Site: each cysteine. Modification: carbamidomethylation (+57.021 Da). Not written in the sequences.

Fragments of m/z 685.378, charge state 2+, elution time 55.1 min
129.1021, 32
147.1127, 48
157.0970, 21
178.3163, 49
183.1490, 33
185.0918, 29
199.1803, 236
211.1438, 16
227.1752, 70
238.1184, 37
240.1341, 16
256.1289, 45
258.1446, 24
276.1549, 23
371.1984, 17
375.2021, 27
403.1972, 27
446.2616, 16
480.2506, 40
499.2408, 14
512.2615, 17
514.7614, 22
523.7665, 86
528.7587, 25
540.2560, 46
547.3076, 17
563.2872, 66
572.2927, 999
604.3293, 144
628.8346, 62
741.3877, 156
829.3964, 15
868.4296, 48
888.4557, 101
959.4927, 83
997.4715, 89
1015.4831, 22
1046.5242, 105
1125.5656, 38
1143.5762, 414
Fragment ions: 129.1021 (y_1-H2O) | 147.1127 (y_1) | 157.0970 (internal-PS-CO) | 183.1490 (internal-LP-CO) | 185.0918 (internal-PS) | 199.1803 (a_2) | 211.1438 (internal-LP) | 227.1752 (b_2) | 238.1184 (internal-PSA-H2O) | 256.1289 (internal-PSA) | 258.1446 (y_2-H2O) | 276.1549 (y_2) | 371.1984 (y_7 2+) | 403.1972 (internal-PSAF) | 446.2616 (y_4) | 480.2506 (y_9 2+) | 514.7614 (y_10-H2O 2+) | 523.7665 (y_10 2+) | 540.2560 (internal-PSAFH) | 547.3076 (y_5) | 563.2872 (y_11-H2O 2+) | 572.2927 (y_11 2+) | 604.3293 (y_6) | 628.8346 (y_12 2+) | 741.3877 (y_7) | 888.4557 (y_8) | 959.4927 (y_9) | 1046.5242 (y_10) | 1125.5656 (y_11-H2O) | 1143.5762 (y_11)
Match: LLPSAFHGTGLEK (99%)
Monoisotopic mass: 1368.7402 Da
Bonds covered: 11 of 12

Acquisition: Sample details: organism: Homo sapiens; method: Orbitrap Fusion Lumos, trypsin digest, EThcD. Enzyme: trypsin. For these spectra the fragmentation method was HCD.